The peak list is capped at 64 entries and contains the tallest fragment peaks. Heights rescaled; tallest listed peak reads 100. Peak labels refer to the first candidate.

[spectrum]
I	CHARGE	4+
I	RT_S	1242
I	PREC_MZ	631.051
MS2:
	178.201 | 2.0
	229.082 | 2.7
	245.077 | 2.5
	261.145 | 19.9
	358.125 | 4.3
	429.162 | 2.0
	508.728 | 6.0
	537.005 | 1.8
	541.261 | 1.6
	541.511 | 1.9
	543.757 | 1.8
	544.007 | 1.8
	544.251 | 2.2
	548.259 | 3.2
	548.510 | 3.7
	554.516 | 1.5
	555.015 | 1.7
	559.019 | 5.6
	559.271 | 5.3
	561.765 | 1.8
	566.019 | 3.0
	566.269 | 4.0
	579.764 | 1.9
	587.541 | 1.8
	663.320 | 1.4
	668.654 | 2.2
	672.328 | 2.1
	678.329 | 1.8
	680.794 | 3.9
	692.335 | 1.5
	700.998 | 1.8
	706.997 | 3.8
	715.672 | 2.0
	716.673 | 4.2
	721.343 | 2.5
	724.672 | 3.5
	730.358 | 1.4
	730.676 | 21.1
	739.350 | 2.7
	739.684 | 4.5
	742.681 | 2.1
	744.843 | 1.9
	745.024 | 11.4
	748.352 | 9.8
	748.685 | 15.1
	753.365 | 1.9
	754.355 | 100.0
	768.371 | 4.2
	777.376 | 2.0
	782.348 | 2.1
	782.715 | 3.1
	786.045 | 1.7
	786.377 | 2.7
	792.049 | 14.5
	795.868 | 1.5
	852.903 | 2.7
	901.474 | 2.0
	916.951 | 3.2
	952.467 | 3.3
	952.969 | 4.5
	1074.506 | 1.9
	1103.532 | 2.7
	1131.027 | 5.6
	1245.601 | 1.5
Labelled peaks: [(261.145, "y2"), (229.082, "b2"), (358.125, "b3"), (429.162, "b4"), (508.728, "b9²⁺"), (544.251, "b10²⁺"), (579.764, "b11²⁺"), (680.794, "b13²⁺"), (744.843, "b14²⁺"), (668.654, "b19³⁺"), (706.997, "b20³⁺"), (730.676, "b21³⁺"), (1131.027, "b22²⁺"), (754.355, "b22³⁺"), (792.049, "b23³⁺"), (245.077, "internal DE")]
Plausible peptides:
* (ac)-ADEAKMRGDAASDKTKQGTDAALE | 0.99
Formula: C101H169N31O42S
Bond coverage: 13 of 23
Observed mass: 2520.175 Da
Order taken from the database: A1-D2, K5-D9, S12-D13, T15-T19

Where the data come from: The sample was prepared from Physcomitrium patens. The sample: material: gametophore; extract: endogenous peptides. The peptides were analyzed without enzymatic digestion. The instrument was Q Exactive HF, and the fragmentation method was HCD.